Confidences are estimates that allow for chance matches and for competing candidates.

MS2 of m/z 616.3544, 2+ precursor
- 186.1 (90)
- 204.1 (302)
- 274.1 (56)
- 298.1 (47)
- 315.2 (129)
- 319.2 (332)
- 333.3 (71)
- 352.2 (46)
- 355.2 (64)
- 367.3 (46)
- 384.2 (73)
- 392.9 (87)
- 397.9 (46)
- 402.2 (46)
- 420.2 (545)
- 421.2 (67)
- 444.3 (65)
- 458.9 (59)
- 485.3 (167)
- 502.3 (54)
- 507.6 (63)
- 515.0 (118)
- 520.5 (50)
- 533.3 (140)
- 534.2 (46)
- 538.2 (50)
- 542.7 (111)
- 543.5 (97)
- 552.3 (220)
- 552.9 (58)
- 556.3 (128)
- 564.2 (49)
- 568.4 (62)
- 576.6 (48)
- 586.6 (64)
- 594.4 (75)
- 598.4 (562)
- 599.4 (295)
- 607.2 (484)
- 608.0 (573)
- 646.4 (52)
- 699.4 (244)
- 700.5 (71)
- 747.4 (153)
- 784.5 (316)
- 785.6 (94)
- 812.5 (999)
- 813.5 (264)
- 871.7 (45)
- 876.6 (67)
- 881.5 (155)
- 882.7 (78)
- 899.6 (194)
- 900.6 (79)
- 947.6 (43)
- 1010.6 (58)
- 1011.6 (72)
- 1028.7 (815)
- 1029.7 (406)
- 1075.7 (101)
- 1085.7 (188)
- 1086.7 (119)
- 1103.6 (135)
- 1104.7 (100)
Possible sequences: {"RKAETLISEGK": 0.99}
Modifications: none
Formula: C52H94N16O18
Calculated mass: 1230.6932 Da
Error: +0.8 ppm
Backbone bonds with an ion: 10 of 10
Protein: Pseudouridine synthase (rluB, A0A0H3K887)
Protein positions: 21-31
Taxon: Staphylococcus aureus
Precursor neutral mass: 1230.694 Da
What each peak is: y_2-H2O = 186.1; y_2 = 204.1; y_3-H2O = 315.2; y_3 = 333.3; y_4-H2O = 402.2; y_4 = 420.2; y_4 isotope = 421.2; b_4 = 485.3; b_9++ = 515.0; y_5 = 533.3; y_5 isotope = 534.2; b_5-H2O = 568.4; parent-H2O++ = 607.2; y_6 = 646.4; b_6 = 699.4; b_6 isotope = 700.5; y_7 = 747.4; b_7 = 812.5; b_7 isotope = 813.5; a_8 = 871.7; y_8 = 876.6; b_8-H2O = 881.5; b_8 = 899.6; b_8 isotope = 900.6; y_9 = 947.6; b_9-H2O = 1010.6; b_9-NH3 = 1011.6; b_9 = 1028.7; b_9 isotope = 1029.7; y_10 = 1075.7; b_10 = 1085.7; b_10 isotope = 1086.7

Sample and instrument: The sample derives from Staphylococcus aureus subsp. aureus str. Newman. Digestion protease: trypsin. Fragmentation: CID. Fragments were measured at unit resolution, so match them within 0.5 m/z.